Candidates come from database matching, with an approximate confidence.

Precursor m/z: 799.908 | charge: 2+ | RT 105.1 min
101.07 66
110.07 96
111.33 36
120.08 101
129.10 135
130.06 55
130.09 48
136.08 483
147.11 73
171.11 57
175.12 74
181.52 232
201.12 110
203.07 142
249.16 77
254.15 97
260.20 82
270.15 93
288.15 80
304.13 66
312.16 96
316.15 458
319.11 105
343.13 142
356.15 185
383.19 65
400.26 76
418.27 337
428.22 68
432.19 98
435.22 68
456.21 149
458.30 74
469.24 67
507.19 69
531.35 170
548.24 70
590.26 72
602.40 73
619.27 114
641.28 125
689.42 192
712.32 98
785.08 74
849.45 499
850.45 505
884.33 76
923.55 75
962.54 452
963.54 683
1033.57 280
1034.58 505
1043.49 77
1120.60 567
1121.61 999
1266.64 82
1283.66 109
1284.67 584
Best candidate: SDIYSAIC(cam)SAIGTLK (0.99)
Modified residues: carbamidomethylation on C8
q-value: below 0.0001
Protein match: Citrate synthase (TGME49_263130, A0A125YJE0)
Precursor neutral mass: 1597.801 Da
Order not shown by the fragments: S1-D2, G12-T13
Peaks accounted for:
* 147.11 = y1
* 260.20 = y2
* 418.27 = y4
* 531.35 = y5
* 602.40 = y6
* 689.42 = y7
* 849.45 = y8
* 962.54 = y9
* 1033.57 = y10
* 1120.60 = y11
* 1283.66 = y12
* 203.07 = b2
* 316.15 = b3
* 129.10 = y1-H2O
* 130.09 = y1-NH3
* 400.26 = y4-H2O
* 1266.64 = y12-NH3
* 548.24 = b5-H2O
* 619.27 = b6-H2O
* 288.15 = a3
* 171.11 = internal IG
* 319.11 = internal C(cam)SA
* 432.19 = internal SAIC(cam)
* 136.08 = imm Y
* 850.45 = y8 isotope

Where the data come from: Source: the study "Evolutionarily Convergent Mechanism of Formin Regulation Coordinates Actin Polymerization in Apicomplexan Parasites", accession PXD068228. Species of origin: Toxoplasma gondii ME49. The sample: strain: ME49; extract: in-gel tryptic digest. The proteins were cleaved with trypsin. Instrument used: Orbitrap Eclipse.